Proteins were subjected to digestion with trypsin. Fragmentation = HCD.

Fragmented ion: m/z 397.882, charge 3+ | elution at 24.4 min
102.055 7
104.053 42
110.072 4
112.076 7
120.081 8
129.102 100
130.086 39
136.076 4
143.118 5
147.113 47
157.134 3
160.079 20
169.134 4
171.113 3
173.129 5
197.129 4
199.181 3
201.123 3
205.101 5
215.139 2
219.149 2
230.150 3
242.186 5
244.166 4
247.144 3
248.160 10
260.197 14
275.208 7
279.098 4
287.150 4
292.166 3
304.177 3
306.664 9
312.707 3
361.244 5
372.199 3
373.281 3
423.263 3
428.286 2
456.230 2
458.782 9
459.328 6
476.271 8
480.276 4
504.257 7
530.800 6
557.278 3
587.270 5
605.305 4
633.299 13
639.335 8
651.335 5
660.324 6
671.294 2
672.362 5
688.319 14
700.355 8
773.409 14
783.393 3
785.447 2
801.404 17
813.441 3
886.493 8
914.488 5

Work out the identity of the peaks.
  147.113 y1
  260.197 y2
  373.281 y3
  480.276 y8(2+)
  530.800 y9(2+)
  688.319 b6
  129.102 y1-H2O
  130.086 y1-NH3
  242.186 y2-H2O
  671.294 b6-NH3
  205.101 a2
  660.324 a6
  372.199 int TNR
  456.230 int NRQG
  104.053 imm. M

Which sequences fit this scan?
MTNRQGMLLK
Assignment confidence: firm, 99%

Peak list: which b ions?
b6.